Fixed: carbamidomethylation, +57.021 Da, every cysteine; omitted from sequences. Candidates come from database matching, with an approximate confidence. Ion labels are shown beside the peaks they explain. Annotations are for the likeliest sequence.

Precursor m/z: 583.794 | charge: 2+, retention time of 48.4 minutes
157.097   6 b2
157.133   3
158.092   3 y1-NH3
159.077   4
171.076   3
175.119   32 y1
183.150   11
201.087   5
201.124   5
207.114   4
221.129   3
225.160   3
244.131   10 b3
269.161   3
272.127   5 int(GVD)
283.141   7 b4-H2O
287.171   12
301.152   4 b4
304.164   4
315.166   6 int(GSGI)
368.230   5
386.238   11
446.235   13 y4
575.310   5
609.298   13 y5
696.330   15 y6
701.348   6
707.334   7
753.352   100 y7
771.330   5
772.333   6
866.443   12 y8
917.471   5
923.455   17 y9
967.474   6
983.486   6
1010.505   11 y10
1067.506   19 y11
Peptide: VGSGIGSYGVDR (0.99)
PTMs: none
Formula: C49H79N15O18
Matched intensity: 69%
Bonds covered: 9 of 11
Source protein: DUF2252 domain-containing protein (THAPSDRAFT_21676, B8BXC3)
Neutral mass: 1165.573 Da

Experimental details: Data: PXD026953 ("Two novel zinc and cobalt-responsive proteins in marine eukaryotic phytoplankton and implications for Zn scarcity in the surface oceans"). Recorded for this sample: organism: Thalassiosira pseudonana; strain: CCMP1335; material: whole cells; treatment: cobalt added (no zinc); time: log phase; medium: EDTA-buffered trace metal seawater medium. Proteins were cut into peptides with trypsin. Spectrometer: Q Exactive.